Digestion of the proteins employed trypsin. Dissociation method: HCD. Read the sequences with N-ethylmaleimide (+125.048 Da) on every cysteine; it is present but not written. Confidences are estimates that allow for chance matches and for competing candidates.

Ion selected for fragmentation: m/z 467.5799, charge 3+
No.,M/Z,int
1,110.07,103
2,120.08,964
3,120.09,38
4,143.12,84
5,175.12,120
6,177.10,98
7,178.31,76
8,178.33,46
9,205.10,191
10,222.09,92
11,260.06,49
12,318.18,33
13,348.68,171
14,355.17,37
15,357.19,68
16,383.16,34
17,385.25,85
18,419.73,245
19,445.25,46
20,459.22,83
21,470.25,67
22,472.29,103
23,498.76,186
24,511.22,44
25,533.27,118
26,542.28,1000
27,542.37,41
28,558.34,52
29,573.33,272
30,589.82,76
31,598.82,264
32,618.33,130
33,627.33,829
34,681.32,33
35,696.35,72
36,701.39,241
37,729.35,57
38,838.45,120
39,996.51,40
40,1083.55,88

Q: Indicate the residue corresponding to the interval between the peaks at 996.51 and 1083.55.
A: The gap amounts to 87.04; the matching residue is serine (S) at residue mass 87.03.

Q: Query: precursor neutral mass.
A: By the relation M = (m/z − 1.00728) × 3, M is 1399.718 Da.

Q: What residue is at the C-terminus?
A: Arginine, written R.

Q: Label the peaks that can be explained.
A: y10++ (542.28), imm. F (120.08), y12++ (627.33), y5 (573.33), y11++ (598.82), y7++ (419.73), y6 (701.39), b2 (205.10), y9++ (498.76), y12-H2O++ (618.33), y1 (175.12), y7 (838.45), y10-H2O++ (533.27), y4 (472.29), imm. H (110.07), a2 (177.10), y10 (1083.55), y3 (385.25), y11-H2O++ (589.82), y8++ (470.25), y9 (996.51), internal-SGTH (383.16), b3 (318.18)

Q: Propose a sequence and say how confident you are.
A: FGISGTHQTSPIR (confidence 0.99)

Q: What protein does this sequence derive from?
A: RHTO0S02e05600g1_1 (RHTO0S_02e05600g, A0A061AHT5, Rhodotorula toruloides), residues 503 to 515; number of other genes with the same peptide: 2.